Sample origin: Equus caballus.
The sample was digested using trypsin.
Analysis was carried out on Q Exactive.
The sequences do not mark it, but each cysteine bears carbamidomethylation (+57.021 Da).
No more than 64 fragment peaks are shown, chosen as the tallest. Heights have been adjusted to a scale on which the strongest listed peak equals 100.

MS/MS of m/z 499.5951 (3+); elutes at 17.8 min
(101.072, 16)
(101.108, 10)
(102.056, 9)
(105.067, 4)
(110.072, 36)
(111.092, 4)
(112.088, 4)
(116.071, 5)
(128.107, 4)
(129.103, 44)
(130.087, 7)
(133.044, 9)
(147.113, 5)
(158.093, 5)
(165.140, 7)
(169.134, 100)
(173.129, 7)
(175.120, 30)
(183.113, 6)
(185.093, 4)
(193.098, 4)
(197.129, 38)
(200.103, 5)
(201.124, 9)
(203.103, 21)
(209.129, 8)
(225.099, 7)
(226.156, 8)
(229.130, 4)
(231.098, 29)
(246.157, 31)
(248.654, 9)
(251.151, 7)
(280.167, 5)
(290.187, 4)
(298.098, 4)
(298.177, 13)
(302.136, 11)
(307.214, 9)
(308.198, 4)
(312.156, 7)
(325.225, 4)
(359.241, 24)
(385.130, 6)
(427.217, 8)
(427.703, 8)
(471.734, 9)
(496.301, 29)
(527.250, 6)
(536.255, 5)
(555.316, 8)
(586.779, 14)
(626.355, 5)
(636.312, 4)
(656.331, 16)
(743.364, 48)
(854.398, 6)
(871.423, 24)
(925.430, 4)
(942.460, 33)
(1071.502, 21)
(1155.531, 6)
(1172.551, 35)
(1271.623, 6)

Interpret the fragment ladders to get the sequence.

Since the precursor at m/z 499.5951 has charge 3+, its neutral mass is 1495.763 Da.

y ions: C-terminus first, starting mass water plus a proton (19.018):
y1 175.120: +156.102 = R
y2 246.157: +71.037 = A
y3 359.241: +113.084 = L/I
y4 496.301: +137.060 = H
y5 656.331: +160.030 = C(+57.02)
y6 743.364: +87.033 = S
y7 871.423: +128.059 = Q
y8 942.460: +71.037 = A
y9 1071.502: +129.042 = E
y10 1172.551: +101.049 = T
y11 1271.623: +99.072 = V
Last y ion to whole peptide (MH+): 225.15 = a mass that would fit K + P

The b ions, taken from the N-terminus, build up from a proton (1.007):
b2 226.156: +225.149 = a mass that would fit K + P
b3 325.225: +99.069 = V
b5 555.316: +230.091 = a mass that would fit E + T, or M + V
b6 626.355: +71.039 = A

Sequence with mass gaps: [225.149]VTEAQSCHLAR. Mass does not tell L from I, so L stands for either.

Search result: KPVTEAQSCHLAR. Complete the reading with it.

225.149 = KP (calculated 225.148)
Total: 1495.757 Da calculated, 1495.763 Da from the precursor.

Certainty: near certain, 99%
Interpreted peaks: Q immonium at 101.072, a1 at 101.108, E immonium at 102.056, b2-NH3++ at 105.067, H immonium at 110.072, R-NH3 immonium at 112.088, C(cam) immonium at 133.044, y1-NH3 at 158.093, int(PV-CO) at 169.134, int(VT-CO) at 173.129, y1 at 175.120, int(VT-H2O) at 183.113, int(PV) at 197.129, int(AQ) at 200.103, int(VT) at 201.124, int(TE-CO) at 203.103, b2-NH3 at 209.129, b2 at 226.156, y2-NH3 at 229.130, int(TE) at 231.098, y2 at 246.157, y4++ at 248.654, int(HL) at 251.151, int(PVT-H2O) at 280.167, int(CH) at 298.098, int(PVT) at 298.177, int(TEA) at 302.136, b3-H2O at 307.214, b3-NH3 at 308.198, b3 at 325.225, y3 at 359.241, int(SCH) at 385.130, int(PVTE) at 427.217, y7-NH3++ at 427.703, y8++ at 471.734, y4 at 496.301, y9-H2O++ at 527.250, y9++ at 536.255, b5 at 555.316, y10++ at 586.779, b6 at 626.355, y11++ at 636.312, y5 at 656.331, y6 at 743.364, y7-NH3 at 854.398, y7 at 871.423, y8-NH3 at 925.430, y8 at 942.460, y9 at 1071.502, y10-NH3 at 1155.531, y10 at 1172.551, y11 at 1271.623